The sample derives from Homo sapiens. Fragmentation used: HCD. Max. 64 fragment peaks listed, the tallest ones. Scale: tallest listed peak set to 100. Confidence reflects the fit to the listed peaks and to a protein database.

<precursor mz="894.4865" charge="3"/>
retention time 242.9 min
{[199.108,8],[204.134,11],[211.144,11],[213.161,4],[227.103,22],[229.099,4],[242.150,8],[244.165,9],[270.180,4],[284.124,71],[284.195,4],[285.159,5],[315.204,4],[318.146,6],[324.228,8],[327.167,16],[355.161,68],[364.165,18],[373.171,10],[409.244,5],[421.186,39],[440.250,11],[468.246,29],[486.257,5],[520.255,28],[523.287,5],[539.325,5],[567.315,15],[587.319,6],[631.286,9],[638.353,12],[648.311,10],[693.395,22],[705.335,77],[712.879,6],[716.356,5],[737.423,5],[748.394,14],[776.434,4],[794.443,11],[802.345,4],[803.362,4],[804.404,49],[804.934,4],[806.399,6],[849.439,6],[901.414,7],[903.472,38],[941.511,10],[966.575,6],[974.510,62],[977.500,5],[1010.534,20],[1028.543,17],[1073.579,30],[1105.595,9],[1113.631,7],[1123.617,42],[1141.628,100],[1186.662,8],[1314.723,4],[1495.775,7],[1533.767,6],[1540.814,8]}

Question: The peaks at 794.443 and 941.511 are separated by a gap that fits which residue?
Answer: Observed 147.068, residue mass 147.068, matched to phenylalanine (F).

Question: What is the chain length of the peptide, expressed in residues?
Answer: It has 27 residues.

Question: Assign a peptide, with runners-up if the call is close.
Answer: PPTLNGITFSIPEGALVAVVGQVGC[Carbamidomethyl]GK
Certainty: 99%

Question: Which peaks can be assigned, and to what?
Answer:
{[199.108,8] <int PT>,[204.134,11] <y2>,[211.144,11] <int IP>,[213.161,4] <int LV>,[227.103,22] <int PE>,[229.099,4] <n/a>,[242.150,8] <int GAL>,[244.165,9] <n/a>,[270.180,4] <int VAV>,[284.124,71] <int PEG>,[284.195,4] <int ALV>,[285.159,5] <n/a>,[315.204,4] <n/a>,[318.146,6] <n/a>,[324.228,8] <n/a>,[327.167,16] <n/a>,[355.161,68] <int PEGA>,[364.165,18] <y3>,[373.171,10] <n/a>,[409.244,5] <b4>,[421.186,39] <y4>,[440.250,11] <n/a>,[468.246,29] <int PEGAL>,[486.257,5] <n/a>,[520.255,28] <y5>,[523.287,5] <b5>,[539.325,5] <n/a>,[567.315,15] <int PEGALV>,[587.319,6] <n/a>,[631.286,9] <y6-NH3>,[638.353,12] <n/a>,[648.311,10] <y6>,[693.395,22] <b7>,[705.335,77] <y7>,[712.879,6] <n/a>,[716.356,5] <n/a>,[737.423,5] <n/a>,[748.394,14] <n/a>,[776.434,4] <b8-H2O>,[794.443,11] <b8>,[802.345,4] <n/a>,[803.362,4] <n/a>,[804.404,49] <y8>,[804.934,4] <n/a>,[806.399,6] <n/a>,[849.439,6] <n/a>,[901.414,7] <n/a>,[903.472,38] <y9>,[941.511,10] <b9>,[966.575,6] <n/a>,[974.510,62] <y10>,[977.500,5] <n/a>,[1010.534,20] <b10-H2O>,[1028.543,17] <b10>,[1073.579,30] <y11>,[1105.595,9] <n/a>,[1113.631,7] <a11>,[1123.617,42] <b11-H2O>,[1141.628,100] <b11>,[1186.662,8] <y12>,[1314.723,4] <y14>,[1495.775,7] <b15>,[1533.767,6] <n/a>,[1540.814,8] <y16>}

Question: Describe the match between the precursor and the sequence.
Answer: Expected m/z 894.4826; deviation +4.4 ppm.